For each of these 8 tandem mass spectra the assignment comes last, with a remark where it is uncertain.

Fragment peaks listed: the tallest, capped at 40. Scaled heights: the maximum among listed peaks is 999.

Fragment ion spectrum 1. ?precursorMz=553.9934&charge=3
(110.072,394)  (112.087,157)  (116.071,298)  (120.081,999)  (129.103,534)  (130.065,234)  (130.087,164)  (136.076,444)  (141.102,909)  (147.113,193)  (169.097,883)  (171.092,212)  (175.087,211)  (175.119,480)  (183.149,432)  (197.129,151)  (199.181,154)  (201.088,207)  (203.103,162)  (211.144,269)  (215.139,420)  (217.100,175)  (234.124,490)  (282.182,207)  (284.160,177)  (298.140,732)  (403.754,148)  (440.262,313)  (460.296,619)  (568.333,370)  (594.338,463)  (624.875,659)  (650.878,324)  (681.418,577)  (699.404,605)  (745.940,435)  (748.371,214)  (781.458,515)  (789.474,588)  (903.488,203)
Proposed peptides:
1. PAEILSELPLRPAPR with an M+1 precursor [99%]
Mods: none
Intensity explained: 53%
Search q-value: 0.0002
Identified fragments:
(110.072,394) [unknown]  (112.087,157) [Imm-R-NH3]  (116.071,298) [unknown]  (120.081,999) [unknown]  (129.103,534) [unknown]  (130.065,234) [unknown]  (130.087,164) [unknown]  (136.076,444) [unknown]  (141.102,909) [a2]  (147.113,193) [unknown]  (169.097,883) [b2]  (171.092,212) [unknown]  (175.087,211) [unknown]  (175.119,480) [y1]  (183.149,432) [int(LP-CO)]  (197.129,151) [unknown]  (199.181,154) [unknown]  (201.088,207) [int(AE)]  (203.103,162) [unknown]  (211.144,269) [int(LP)]  (215.139,420) [unknown]  (217.100,175) [unknown]  (234.124,490) [unknown]  (282.182,207) [unknown]  (284.160,177) [unknown]  (298.140,732) [b3]  (403.754,148) [y7++]  (440.262,313) [y4]  (460.296,619) [y8++]  (568.333,370) [y10++]  (594.338,463) [unknown]  (624.875,659) [y11++]  (650.878,324) [unknown]  (681.418,577) [y12++]  (699.404,605) [unknown]  (745.940,435) [y13++]  (748.371,214) [unknown]  (781.458,515) [y14++]  (789.474,588) [y7-NH3]  (903.488,203) [unknown]

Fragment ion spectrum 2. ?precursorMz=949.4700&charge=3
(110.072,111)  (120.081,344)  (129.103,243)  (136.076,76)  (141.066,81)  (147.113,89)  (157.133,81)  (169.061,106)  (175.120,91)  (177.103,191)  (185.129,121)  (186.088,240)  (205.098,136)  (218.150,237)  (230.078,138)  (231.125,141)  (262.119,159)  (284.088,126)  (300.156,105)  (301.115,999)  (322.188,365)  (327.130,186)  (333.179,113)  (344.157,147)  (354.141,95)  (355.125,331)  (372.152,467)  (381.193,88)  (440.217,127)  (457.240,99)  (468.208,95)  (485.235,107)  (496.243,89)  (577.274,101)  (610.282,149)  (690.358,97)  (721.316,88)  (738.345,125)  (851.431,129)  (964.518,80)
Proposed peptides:
1. ANDAILAEEKHQGLFEDLLQNYDAK with an M+1 precursor [90%]
2. ANDAILAEEKHQ(deam)GLFEDLLQNYDAK [5%]
The 1 Da shift has two readings: isotope or deamidation.
Mods: none
Intensity explained: 74%
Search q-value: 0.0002
Identified fragments (top candidate):
(110.072,111) [Imm-H]  (120.081,344) [Imm-F]  (129.103,243) [y1-H2O]  (136.076,76) [Imm-Y]  (141.066,81) [unknown]  (147.113,89) [y1]  (157.133,81) [int(AI-CO)]  (169.061,106) [b2-NH3]  (175.120,91) [unknown]  (177.103,191) [unknown]  (185.129,121) [int(AI)]  (186.088,240) [b2]  (205.098,136) [unknown]  (218.150,237) [y2]  (230.078,138) [int(ND)]  (231.125,141) [unknown]  (262.119,159) [unknown]  (284.088,126) [b3-NH3]  (300.156,105) [int(DAI)]  (301.115,999) [b3]  (322.188,365) [unknown]  (327.130,186) [unknown]  (333.179,113) [y3]  (344.157,147) [a4]  (354.141,95) [b4-H2O]  (355.125,331) [b4-NH3]  (372.152,467) [b4]  (381.193,88) [unknown]  (440.217,127) [unknown]  (457.240,99) [a5]  (468.208,95) [b5-NH3]  (485.235,107) [b5]  (496.243,89) [y4]  (577.274,101) [unknown]  (610.282,149) [y5]  (690.358,97) [unknown]  (721.316,88) [y6-NH3]  (738.345,125) [y6]  (851.431,129) [y7]  (964.518,80) [y8]

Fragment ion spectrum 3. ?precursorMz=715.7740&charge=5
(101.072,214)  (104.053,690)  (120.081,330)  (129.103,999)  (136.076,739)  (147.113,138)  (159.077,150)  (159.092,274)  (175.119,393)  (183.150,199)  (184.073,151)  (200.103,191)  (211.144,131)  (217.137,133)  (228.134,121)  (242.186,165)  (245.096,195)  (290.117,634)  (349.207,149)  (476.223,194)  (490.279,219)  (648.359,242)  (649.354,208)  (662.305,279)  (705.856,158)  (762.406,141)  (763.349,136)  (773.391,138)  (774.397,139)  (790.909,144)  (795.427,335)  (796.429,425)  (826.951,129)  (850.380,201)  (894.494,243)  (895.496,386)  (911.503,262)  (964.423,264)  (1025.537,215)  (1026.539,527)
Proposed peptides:
1. LKPISTKPSHDGYVQLGIAQYAGALNSTWWDR with an M+2 precursor [85%]
Mods: none
Intensity explained: 31%
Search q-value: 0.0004
Identified fragments:
(101.072,214) [Imm-Q]  (104.053,690) [unknown]  (120.081,330) [unknown]  (129.103,999) [unknown]  (136.076,739) [Imm-Y]  (147.113,138) [unknown]  (159.077,150) [unknown]  (159.092,274) [Imm-W]  (175.119,393) [y1]  (183.150,199) [unknown]  (184.073,151) [unknown]  (200.103,191) [int(AGA)]  (211.144,131) [unknown]  (217.137,133) [unknown]  (228.134,121) [unknown]  (242.186,165) [b2]  (245.096,195) [unknown]  (290.117,634) [unknown]  (349.207,149) [unknown]  (476.223,194) [y3]  (490.279,219) [unknown]  (648.359,242) [unknown]  (649.354,208) [unknown]  (662.305,279) [y4]  (705.856,158) [unknown]  (762.406,141) [b14++]  (763.349,136) [y5]  (773.391,138) [unknown]  (774.397,139) [unknown]  (790.909,144) [unknown]  (795.427,335) [unknown]  (796.429,425) [unknown]  (826.951,129) [unknown]  (850.380,201) [y6]  (894.494,243) [unknown]  (895.496,386) [unknown]  (911.503,262) [b17++]  (964.423,264) [y7]  (1025.537,215) [unknown]  (1026.539,527) [unknown]

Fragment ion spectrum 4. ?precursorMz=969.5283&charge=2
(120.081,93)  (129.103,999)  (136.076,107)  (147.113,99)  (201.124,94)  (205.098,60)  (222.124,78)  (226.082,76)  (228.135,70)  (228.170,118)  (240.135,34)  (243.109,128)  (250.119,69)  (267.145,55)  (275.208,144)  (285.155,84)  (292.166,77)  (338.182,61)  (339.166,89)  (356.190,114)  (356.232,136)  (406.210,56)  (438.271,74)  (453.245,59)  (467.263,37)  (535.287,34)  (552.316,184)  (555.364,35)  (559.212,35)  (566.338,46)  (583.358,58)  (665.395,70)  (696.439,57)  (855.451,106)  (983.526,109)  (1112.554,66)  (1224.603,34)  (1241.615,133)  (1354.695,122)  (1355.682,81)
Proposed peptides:
1. VKQNLLEEGNFINYKK with an M+1 precursor [99%]
Mods: none
Intensity explained: 80%
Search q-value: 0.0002
Identified fragments:
(120.081,93) [Imm-F]  (129.103,999) [y1-H2O]  (136.076,107) [Imm-Y]  (147.113,99) [y1]  (201.124,94) [unknown]  (205.098,60) [unknown]  (222.124,78) [unknown]  (226.082,76) [unknown]  (228.135,70) [int(NL)]  (228.170,118) [b2]  (240.135,34) [unknown]  (243.109,128) [int(QN)]  (250.119,69) [unknown]  (267.145,55) [unknown]  (275.208,144) [y2]  (285.155,84) [unknown]  (292.166,77) [int(YK)]  (338.182,61) [unknown]  (339.166,89) [unknown]  (356.190,114) [int(QNL)]  (356.232,136) [b3]  (406.210,56) [int(NYK)]  (438.271,74) [y3]  (453.245,59) [b4-NH3]  (467.263,37) [unknown]  (535.287,34) [y4-NH3]  (552.316,184) [y4]  (555.364,35) [a5]  (559.212,35) [unknown]  (566.338,46) [b5-NH3]  (583.358,58) [b5]  (665.395,70) [y5]  (696.439,57) [b6]  (855.451,106) [y14++]  (983.526,109) [y8]  (1112.554,66) [y9]  (1224.603,34) [y10-NH3]  (1241.615,133) [y10]  (1354.695,122) [y11]  (1355.682,81) [unknown]

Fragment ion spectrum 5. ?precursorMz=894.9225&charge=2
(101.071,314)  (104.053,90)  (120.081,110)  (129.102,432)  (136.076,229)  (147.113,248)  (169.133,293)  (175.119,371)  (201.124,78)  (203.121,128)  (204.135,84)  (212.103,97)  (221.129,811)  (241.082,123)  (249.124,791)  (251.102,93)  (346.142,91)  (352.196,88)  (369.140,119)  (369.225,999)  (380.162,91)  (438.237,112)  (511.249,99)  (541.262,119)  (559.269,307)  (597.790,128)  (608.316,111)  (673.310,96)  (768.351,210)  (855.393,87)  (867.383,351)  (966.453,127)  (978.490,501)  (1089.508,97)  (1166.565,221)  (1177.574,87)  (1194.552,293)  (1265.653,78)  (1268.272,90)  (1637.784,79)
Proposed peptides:
1. TFMVDPNKSQESNYK with an M+1 precursor [99%]
Mods: none
Intensity explained: 48%
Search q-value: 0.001
Identified fragments:
(101.071,314) [Imm-Q]  (104.053,90) [Imm-M]  (120.081,110) [Imm-F]  (129.102,432) [y1-H2O]  (136.076,229) [Imm-Y]  (147.113,248) [y1]  (169.133,293) [unknown]  (175.119,371) [unknown]  (201.124,78) [unknown]  (203.121,128) [unknown]  (204.135,84) [unknown]  (212.103,97) [unknown]  (221.129,811) [a2]  (241.082,123) [unknown]  (249.124,791) [b2]  (251.102,93) [unknown]  (346.142,91) [int(MVD)]  (352.196,88) [unknown]  (369.140,119) [unknown]  (369.225,999) [unknown]  (380.162,91) [b3]  (438.237,112) [unknown]  (511.249,99) [y4]  (541.262,119) [unknown]  (559.269,307) [unknown]  (597.790,128) [y10++]  (608.316,111) [unknown]  (673.310,96) [b6-H2O]  (768.351,210) [y6]  (855.393,87) [y7]  (867.383,351) [unknown]  (966.453,127) [y8-NH3]  (978.490,501) [unknown]  (1089.508,97) [unknown]  (1166.565,221) [unknown]  (1177.574,87) [unknown]  (1194.552,293) [y10]  (1265.653,78) [unknown]  (1268.272,90) [unknown]  (1637.784,79) [unknown]

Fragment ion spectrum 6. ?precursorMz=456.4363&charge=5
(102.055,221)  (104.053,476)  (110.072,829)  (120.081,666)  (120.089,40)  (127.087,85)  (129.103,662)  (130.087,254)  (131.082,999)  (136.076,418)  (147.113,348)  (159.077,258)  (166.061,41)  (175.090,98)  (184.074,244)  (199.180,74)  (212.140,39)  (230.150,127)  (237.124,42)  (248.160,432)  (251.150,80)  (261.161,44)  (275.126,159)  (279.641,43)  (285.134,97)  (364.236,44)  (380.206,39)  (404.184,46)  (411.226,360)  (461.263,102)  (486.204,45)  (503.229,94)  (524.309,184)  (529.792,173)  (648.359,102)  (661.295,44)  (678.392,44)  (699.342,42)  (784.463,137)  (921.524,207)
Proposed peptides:
1. SAMKENMEALIHHFLLYTK with an M+2 precursor [95%]
2. SAMKEN(deam)MEALIHHFLLYTK with an M+1 precursor [5%]
The 1 Da shift has two readings: isotope or deamidation.
Mods: none
Intensity explained: 88%
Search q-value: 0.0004
Identified fragments (top candidate):
(102.055,221) [Imm-E]  (104.053,476) [Imm-M]  (110.072,829) [Imm-H]  (120.081,666) [Imm-F]  (120.089,40) [unknown]  (127.087,85) [unknown]  (129.103,662) [y1-H2O]  (130.087,254) [y1-NH3]  (131.082,999) [a2]  (136.076,418) [Imm-Y]  (147.113,348) [y1]  (159.077,258) [b2]  (166.061,41) [unknown]  (175.090,98) [unknown]  (184.074,244) [unknown]  (199.180,74) [unknown]  (212.140,39) [unknown]  (230.150,127) [y2-H2O]  (237.124,42) [unknown]  (248.160,432) [y2]  (251.150,80) [int(IH)]  (261.161,44) [int(FL)]  (275.126,159) [int(HH)]  (279.641,43) [unknown]  (285.134,97) [int(HF)]  (364.236,44) [int(LIH)]  (380.206,39) [unknown]  (404.184,46) [unknown]  (411.226,360) [y3]  (461.263,102) [y7++]  (486.204,45) [unknown]  (503.229,94) [int(MKEN)]  (524.309,184) [y4]  (529.792,173) [y8++]  (648.359,102) [unknown]  (661.295,44) [b6]  (678.392,44) [y11++]  (699.342,42) [unknown]  (784.463,137) [y6]  (921.524,207) [y7]

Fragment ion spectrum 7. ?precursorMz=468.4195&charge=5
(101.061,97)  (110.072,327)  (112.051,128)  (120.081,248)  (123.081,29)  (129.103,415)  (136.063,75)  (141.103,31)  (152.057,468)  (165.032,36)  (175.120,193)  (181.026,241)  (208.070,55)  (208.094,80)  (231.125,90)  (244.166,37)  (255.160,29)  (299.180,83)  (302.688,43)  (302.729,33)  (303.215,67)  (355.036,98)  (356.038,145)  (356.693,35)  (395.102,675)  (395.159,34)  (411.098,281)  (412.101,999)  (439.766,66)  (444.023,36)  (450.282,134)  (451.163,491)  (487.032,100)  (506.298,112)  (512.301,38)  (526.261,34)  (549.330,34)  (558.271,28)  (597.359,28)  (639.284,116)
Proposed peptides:
1. NLHTTPAVKHES(ph)DDDFFKR with an M+1 precursor [65%]
2. NLHTT(ph)PAVKHESDDDFFKR with an M+1 precursor [15%]
The site of the modification is ambiguous.
Identified fragments (top candidate):
(101.061,97) [unknown]  (110.072,327) [Imm-H]  (112.051,128) [unknown]  (120.081,248) [Imm-F]  (123.081,29) [unknown]  (129.103,415) [unknown]  (136.063,75) [unknown]  (141.103,31) [unknown]  (152.057,468) [unknown]  (165.032,36) [unknown]  (175.120,193) [y1]  (181.026,241) [unknown]  (208.070,55) [unknown]  (208.094,80) [unknown]  (231.125,90) [unknown]  (244.166,37) [unknown]  (255.160,29) [unknown]  (299.180,83) [y4++]  (302.688,43) [unknown]  (302.729,33) [unknown]  (303.215,67) [y2]  (355.036,98) [unknown]  (356.038,145) [unknown]  (356.693,35) [y5++]  (395.102,675) [unknown]  (395.159,34) [unknown]  (411.098,281) [unknown]  (412.101,999) [unknown]  (439.766,66) [unknown]  (444.023,36) [unknown]  (450.282,134) [y3]  (451.163,491) [unknown]  (487.032,100) [unknown]  (506.298,112) [unknown]  (512.301,38) [unknown]  (526.261,34) [unknown]  (549.330,34) [unknown]  (558.271,28) [unknown]  (597.359,28) [y4]  (639.284,116) [y10-H3PO4++]

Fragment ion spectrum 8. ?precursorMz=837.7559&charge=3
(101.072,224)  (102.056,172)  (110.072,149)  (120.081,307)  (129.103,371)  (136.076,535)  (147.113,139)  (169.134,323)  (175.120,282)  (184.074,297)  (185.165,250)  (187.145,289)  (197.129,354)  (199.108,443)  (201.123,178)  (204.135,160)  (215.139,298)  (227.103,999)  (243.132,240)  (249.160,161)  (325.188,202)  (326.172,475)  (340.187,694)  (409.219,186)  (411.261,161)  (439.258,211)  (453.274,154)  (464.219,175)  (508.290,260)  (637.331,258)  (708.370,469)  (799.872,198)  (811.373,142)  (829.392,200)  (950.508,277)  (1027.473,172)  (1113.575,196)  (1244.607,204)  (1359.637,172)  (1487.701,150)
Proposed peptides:
1. VPELLETIQQDMYNKAEVSFR with an M+1 precursor [90%]
2. VPELLETIQ(deam)QDMYNKAEVSFR [5%]
The 1 Da shift has two readings: isotope or deamidation.
Mods: none
Intensity explained: 75%
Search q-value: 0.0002
Identified fragments (top candidate):
(101.072,224) [Imm-Q]  (102.056,172) [Imm-E]  (110.072,149) [unknown]  (120.081,307) [Imm-F]  (129.103,371) [unknown]  (136.076,535) [Imm-Y]  (147.113,139) [unknown]  (169.134,323) [a2]  (175.120,282) [y1]  (184.074,297) [unknown]  (185.165,250) [unknown]  (187.145,289) [int(TI-CO)]  (197.129,354) [b2]  (199.108,443) [int(PE-CO)]  (201.123,178) [unknown]  (204.135,160) [unknown]  (215.139,298) [int(TI)]  (227.103,999) [int(PE)]  (243.132,240) [unknown]  (249.160,161) [unknown]  (325.188,202) [unknown]  (326.172,475) [b3]  (340.187,694) [int(PEL)]  (409.219,186) [y3]  (411.261,161) [a4]  (439.258,211) [b4]  (453.274,154) [int(PELL)]  (464.219,175) [unknown]  (508.290,260) [y4]  (637.331,258) [y5]  (708.370,469) [y6]  (799.872,198) [y13-NH3++]  (811.373,142) [unknown]  (829.392,200) [unknown]  (950.508,277) [y8]  (1027.473,172) [unknown]  (1113.575,196) [y9]  (1244.607,204) [y10]  (1359.637,172) [y11]  (1487.701,150) [y12]

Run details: Sample species: Neurospora crassa. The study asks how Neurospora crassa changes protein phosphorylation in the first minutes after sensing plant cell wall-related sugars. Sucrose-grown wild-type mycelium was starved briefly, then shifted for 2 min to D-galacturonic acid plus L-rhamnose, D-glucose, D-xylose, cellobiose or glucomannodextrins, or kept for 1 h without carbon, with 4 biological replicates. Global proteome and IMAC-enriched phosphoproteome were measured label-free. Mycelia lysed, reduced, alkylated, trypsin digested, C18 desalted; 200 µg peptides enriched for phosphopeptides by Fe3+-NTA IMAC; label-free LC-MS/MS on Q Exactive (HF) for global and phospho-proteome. Cleaved with trypsin.